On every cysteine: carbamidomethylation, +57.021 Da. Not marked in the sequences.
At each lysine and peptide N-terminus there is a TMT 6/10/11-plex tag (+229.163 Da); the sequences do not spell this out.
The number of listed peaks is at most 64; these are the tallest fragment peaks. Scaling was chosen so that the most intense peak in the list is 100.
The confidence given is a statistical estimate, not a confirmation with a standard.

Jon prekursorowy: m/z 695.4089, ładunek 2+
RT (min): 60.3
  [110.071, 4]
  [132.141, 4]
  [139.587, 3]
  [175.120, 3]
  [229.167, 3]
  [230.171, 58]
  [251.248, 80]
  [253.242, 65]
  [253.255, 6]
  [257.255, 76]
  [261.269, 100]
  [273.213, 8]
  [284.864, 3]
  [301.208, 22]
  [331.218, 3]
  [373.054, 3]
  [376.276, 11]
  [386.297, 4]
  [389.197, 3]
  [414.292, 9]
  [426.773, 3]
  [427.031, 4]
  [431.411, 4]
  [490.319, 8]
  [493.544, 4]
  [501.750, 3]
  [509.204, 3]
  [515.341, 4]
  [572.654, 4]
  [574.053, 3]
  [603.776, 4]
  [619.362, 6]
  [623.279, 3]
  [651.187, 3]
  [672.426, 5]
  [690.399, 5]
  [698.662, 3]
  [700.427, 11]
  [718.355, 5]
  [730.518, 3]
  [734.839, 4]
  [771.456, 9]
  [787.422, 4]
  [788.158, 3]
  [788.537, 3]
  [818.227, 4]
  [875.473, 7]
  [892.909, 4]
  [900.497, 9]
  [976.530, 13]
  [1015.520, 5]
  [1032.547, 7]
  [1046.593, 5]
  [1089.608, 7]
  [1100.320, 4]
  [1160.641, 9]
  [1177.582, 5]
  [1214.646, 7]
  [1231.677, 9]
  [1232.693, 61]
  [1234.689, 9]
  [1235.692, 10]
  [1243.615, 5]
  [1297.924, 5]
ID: AITGQAENK (very high, 99%)
Modified residues: only the fixed ones
Molecular formula: C54[13C]8H106N14[15N]2O19
Calculated monoisotopic mass: 1388.8029 Da
Matched intensity: 26%
Measured neutral mass: 1388.803 Da
Termini: one end was not made by the enzyme
Peak annotations: 376.276 -> y1 | 490.319 -> y2 | 619.362 -> y3 | 690.399 -> y4 | 875.473 -> y6 | 976.530 -> y7 | 1089.608 -> y8 | 301.208 -> b1 | 414.292 -> b2 | 515.341 -> b3 | 700.427 -> b5 | 771.456 -> b6 | 900.497 -> b7 | 273.213 -> a1 | 386.297 -> a2 | 672.426 -> a5 | 230.171 -> cleaved tag

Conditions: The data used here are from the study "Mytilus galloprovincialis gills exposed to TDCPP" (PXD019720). The sample under study is from Mytilus galloprovincialis. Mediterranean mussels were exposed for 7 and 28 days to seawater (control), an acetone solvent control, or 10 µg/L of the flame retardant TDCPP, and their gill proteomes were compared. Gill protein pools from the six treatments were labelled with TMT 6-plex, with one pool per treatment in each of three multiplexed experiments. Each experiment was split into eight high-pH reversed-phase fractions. Sample conditions: run type: fraction series; material: gills; mixed conditions: control, solvent control (acetone) and TDCPP 10 µg/L at 7 and 28 days; extract: high pH reversed-phase peptide fraction; fraction: fraction 4. The proteins underwent trypsin digestion. Tandem mass spectra were obtained on LTQ Orbitrap Elite.